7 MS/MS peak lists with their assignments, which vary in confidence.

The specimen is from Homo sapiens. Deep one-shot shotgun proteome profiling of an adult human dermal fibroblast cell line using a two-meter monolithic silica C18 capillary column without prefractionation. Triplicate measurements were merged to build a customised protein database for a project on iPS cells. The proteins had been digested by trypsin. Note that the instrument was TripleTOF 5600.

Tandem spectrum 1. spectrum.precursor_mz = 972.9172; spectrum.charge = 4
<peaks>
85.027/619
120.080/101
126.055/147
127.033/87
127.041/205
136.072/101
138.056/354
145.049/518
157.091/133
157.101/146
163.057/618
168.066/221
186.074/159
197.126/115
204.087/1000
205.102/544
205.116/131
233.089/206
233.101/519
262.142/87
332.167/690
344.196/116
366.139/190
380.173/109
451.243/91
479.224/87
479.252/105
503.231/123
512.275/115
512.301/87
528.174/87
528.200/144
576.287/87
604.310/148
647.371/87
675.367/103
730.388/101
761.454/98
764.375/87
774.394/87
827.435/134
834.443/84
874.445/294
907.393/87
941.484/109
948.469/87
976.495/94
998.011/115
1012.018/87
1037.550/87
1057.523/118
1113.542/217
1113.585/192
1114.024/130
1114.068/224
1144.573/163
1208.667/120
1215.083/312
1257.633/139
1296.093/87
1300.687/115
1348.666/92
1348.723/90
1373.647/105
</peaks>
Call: TMVFPVMYLN(+1864.63)ESVHIDK picked at isotope +1 - highly likely
Modified residues: an N-glycan of composition HexNAc2Hex9 on N10 | Explained intensity: 38%
Annotated peaks: 262.142 is y2, 827.435 is y7, 941.484 is y8, 1348.666 is y11, 332.167 is b3, 576.287 is b5, 764.375 is y13-NH3++, 205.102 is a2, 138.056 is HexNAc fragment, 168.066 is HexNAc-2H2O, 186.074 is HexNAc-H2O, 204.087 is HexNAc, 366.139 is HexHexNAc, 528.200 is Hex2HexNAc, 1012.018 is Y0++, 1113.542 is Y1++, 1215.083 is Y2++, 120.080 is Imm-F

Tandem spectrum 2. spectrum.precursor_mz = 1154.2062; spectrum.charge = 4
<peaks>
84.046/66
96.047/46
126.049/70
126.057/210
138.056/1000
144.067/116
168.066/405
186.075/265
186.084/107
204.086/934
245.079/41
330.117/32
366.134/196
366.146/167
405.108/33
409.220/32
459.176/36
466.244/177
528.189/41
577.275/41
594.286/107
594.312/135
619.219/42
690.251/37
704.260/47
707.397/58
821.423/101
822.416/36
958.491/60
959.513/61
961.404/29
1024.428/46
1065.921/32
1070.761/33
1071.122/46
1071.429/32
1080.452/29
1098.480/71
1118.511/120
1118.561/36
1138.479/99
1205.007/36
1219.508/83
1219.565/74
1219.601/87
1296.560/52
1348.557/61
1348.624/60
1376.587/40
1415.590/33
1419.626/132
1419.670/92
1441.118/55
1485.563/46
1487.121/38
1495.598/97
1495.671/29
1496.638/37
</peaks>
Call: DVDEC(+57.02)ALGTHNC(+57.02)SEAETC(+57.02)HNIQGSFR with an N-glycan of about 1607 Da, composition not settled - highly likely
Annotated peaks: 409.220 is y3, 466.244 is y4, 707.397 is y6, 821.423 is y7, 958.491 is y8, 1118.511 is y9, 1219.565 is y10, 1348.624 is y11, 1419.626 is y12, 459.176 is b4, 690.251 is b6, 961.404 is b9, 577.275 is y5-NH3, 1065.921 is y18-NH3++, 1080.452 is b10-H2O, 138.056 is HexNAc fragment, 144.067 is HexNAc fragment, 168.066 is HexNAc-2H2O, 186.075 is HexNAc-H2O, 204.086 is HexNAc, 366.134 is HexHexNAc, 528.189 is Hex2HexNAc, 1070.761 is Y1+++, 1138.479 is Y2+++, 245.079 is internal-DE, 405.108 is internal-DEC(+57.02), 84.046 is Imm-E-H2O

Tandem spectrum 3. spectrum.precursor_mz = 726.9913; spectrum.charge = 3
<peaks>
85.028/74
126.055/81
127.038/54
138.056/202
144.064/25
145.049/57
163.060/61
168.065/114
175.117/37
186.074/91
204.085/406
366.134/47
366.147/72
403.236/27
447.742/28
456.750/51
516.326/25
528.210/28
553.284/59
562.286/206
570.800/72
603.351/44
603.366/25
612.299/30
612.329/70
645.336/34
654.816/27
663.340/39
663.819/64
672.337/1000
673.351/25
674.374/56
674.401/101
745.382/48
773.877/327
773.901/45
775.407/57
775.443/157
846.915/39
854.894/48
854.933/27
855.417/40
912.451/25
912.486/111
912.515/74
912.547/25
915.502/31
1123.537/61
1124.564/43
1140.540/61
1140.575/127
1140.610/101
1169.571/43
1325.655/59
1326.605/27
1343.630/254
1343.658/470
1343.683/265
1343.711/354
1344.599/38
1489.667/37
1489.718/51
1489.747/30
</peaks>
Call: NN(+1038.38)HTASILDR - highly likely
Modified residues: an N-glycan of composition HexNAc2Hex3Fuc1 on N2 | Explained intensity: 56%
Annotated peaks: 175.117 is y1, 403.236 is y3, 603.351 is y5, 674.374 is y6, 775.443 is y7, 912.486 is y8, 456.750 is y8++, 366.147 is b3, 447.742 is y8-H2O++, 138.056 is HexNAc fragment, 144.064 is HexNAc fragment, 168.065 is HexNAc-2H2O, 186.074 is HexNAc-H2O, 204.085 is HexNAc, 366.134 is HexHexNAc, 570.800 is Y0++, 672.337 is Y1++, 773.877 is Y2++, 846.915 is Y2+Fuc++, 854.894 is Y3++, 1140.575 is Y0, 1343.658 is Y1, 1489.718 is Y1+Fuc

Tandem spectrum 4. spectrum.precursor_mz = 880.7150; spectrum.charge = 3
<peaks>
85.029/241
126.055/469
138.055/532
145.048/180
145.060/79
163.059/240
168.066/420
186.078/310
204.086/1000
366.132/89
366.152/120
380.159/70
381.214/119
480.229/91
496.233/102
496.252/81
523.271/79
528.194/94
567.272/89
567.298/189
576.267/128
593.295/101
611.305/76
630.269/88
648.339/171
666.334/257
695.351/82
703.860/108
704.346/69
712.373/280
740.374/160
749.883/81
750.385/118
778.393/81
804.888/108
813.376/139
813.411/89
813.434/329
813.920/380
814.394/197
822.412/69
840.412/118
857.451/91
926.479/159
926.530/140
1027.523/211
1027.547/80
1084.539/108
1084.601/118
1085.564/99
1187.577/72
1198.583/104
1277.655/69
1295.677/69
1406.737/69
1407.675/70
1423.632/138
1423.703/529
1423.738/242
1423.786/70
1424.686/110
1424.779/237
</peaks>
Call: AGPN(+1216.42)GTLFVADAYK - highly likely
Modified residues: an N-glycan of composition HexNAc2Hex5 on N4 | Explained intensity: 48%
Annotated peaks: 381.214 is y3, 496.233 is y4, 567.272 is y5, 666.334 is y6, 813.411 is y7, 1027.547 is y9, 1295.677 is y12, 648.339 is y12++, 611.305 is b7, 857.451 is b9, 1277.655 is y12-H2O, 380.159 is b5-NH3, 480.229 is b6-H2O, 593.295 is b7-H2O, 740.374 is b8-H2O, 840.412 is b9-NH3, 138.055 is HexNAc fragment, 168.066 is HexNAc-2H2O, 186.078 is HexNAc-H2O, 204.086 is HexNAc, 366.132 is HexHexNAc, 528.194 is Hex2HexNAc, 712.373 is Y0++, 813.920 is Y1++, 1423.738 is Y0

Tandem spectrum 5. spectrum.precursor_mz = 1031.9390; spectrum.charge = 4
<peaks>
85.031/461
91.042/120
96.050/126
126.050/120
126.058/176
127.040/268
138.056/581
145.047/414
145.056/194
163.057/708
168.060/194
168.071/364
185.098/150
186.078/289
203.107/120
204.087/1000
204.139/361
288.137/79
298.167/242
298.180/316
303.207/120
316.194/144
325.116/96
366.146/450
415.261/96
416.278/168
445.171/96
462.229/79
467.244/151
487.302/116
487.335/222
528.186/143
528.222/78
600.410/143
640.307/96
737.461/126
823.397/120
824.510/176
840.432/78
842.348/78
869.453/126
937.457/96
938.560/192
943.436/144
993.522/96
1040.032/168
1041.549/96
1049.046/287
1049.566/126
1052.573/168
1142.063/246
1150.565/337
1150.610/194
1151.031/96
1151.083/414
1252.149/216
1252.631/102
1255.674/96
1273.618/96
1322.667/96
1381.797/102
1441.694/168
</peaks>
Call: none found

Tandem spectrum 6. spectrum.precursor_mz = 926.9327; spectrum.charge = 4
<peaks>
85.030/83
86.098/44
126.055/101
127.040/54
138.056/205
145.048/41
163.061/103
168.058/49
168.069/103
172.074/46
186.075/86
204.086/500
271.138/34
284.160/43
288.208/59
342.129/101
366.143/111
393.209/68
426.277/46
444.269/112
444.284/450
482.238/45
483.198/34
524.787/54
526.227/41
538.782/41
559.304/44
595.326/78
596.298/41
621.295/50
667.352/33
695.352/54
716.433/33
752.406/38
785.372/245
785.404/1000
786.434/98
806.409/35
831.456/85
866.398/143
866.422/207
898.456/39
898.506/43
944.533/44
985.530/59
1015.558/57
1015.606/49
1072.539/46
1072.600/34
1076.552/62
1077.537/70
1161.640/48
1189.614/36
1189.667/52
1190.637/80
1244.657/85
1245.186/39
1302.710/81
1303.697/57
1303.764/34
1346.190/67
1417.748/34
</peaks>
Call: GNVISSHGNPILLN(+1216.42)SSIPEDPSIK - highly likely
Modified residues: an N-glycan of composition HexNAc2Hex5 on N14 | Explained intensity: 63%
Annotated peaks: 444.284 is y4, 559.304 is y5, 785.404 is y7, 393.209 is y7++, 898.506 is y8, 985.530 is y9, 1072.539 is y10, 172.074 is b2, 271.138 is b3, 695.352 is b7, 866.422 is b9, 482.238 is b10++, 1076.552 is b11, 538.782 is b11++, 1189.614 is b12, 595.326 is b12++, 1302.710 is b13, 752.406 is b15++, 426.277 is y4-H2O, 667.352 is a7, 1161.640 is a12, 138.056 is HexNAc fragment, 186.075 is HexNAc-H2O, 204.086 is HexNAc, 366.143 is HexHexNAc, 1244.657 is Y0++, 1346.190 is Y1++, 342.129 is internal-PED, 86.098 is Imm-L/I

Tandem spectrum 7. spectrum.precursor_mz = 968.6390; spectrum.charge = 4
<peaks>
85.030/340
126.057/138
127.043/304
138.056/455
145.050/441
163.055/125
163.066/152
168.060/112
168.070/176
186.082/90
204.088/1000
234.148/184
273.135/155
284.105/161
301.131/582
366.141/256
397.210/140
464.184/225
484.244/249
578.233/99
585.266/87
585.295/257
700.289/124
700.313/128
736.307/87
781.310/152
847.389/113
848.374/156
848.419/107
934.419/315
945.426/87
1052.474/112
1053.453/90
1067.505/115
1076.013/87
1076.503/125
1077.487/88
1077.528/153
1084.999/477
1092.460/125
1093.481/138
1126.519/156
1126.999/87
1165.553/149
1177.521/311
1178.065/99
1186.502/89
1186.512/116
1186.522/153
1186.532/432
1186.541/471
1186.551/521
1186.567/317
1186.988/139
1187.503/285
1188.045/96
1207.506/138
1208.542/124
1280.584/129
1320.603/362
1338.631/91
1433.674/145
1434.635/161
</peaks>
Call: YHYN(+1702.58)GTLLDGTSFDTSYSK - highly likely
Modified residues: an N-glycan of composition HexNAc2Hex8 on N4 | Explained intensity: 45%
Annotated peaks: 234.148 is y2, 397.210 is y3, 484.244 is y4, 585.295 is y5, 700.313 is y6, 847.389 is y7, 934.419 is y8, 1207.506 is y11, 1320.603 is y12, 1433.674 is y13, 301.131 is b2, 464.184 is b3, 578.233 is b4, 736.307 is b6, 1077.487 is b9, 273.135 is a2, 138.056 is HexNAc fragment, 204.088 is HexNAc, 366.141 is HexHexNAc, 1084.999 is Y0++, 1186.532 is Y1++